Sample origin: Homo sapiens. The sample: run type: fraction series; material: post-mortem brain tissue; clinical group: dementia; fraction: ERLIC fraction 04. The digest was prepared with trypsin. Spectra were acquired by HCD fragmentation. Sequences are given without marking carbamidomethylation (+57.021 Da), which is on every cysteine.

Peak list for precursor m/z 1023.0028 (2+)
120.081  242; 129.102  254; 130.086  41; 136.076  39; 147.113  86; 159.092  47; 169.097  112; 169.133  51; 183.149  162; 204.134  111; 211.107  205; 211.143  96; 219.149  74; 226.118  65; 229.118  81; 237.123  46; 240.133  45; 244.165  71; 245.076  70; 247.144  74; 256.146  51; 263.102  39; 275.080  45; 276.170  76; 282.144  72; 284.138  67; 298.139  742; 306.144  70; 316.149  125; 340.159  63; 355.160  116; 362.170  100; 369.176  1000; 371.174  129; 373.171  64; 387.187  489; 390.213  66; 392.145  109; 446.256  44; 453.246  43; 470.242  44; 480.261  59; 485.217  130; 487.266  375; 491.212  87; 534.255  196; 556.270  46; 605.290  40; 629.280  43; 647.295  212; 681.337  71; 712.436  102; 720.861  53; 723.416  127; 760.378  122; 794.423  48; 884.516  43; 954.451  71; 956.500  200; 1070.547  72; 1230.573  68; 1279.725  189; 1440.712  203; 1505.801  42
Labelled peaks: y1 +K = 147.11; y2 +G = 204.13; y3 +W = 390.21; y4 +P = 487.27; y5 +C = 647.30; y6 +L = 760.38; y8 +PV = 956.50; y9 +N = 1070.55; y10 +C = 1230.57; y12 +PI = 1440.71; y12^2 = 720.86; b2 +[Acetyl]-SV = 229.12; b3 +S = 316.15; b4 +A = 387.19; b5 +F = 534.26; b6 +A = 605.29; y1-H2O = 129.10; y1-NH3 = 130.09; y4-NH3 = 470.24; b2-H2O = 211.11; b3-H2O = 298.14; b4-H2O = 369.18; internal AP = 169.10; internal PI-CO = 183.15; internal PI = 211.14; internal PW-CO = 256.15; internal CN = 275.08; internal PW = 284.14; internal SAF = 306.14; internal PIC = 371.17; internal PICN = 485.22; internal PICNPV = 681.34; imm(F) = 120.08; imm(W) = 159.09
ID: [Acetyl]-SVSAFAPICNPVLCPWGK
ID confidence: 99%
Theoretical neutral mass: 2043.9910 Da; Precursor mass error: +0.0 ppm; Matched intensity: 74%; Bonds covered: 14 of 17; Source protein: S-formylglutathione hydrolase (ESD, P10768); Protein's organism: Homo sapiens; Precursor neutral mass: 2043.991 Da; Residues whose order the peaks leave open: S1-V2, P7-I8, P11-V12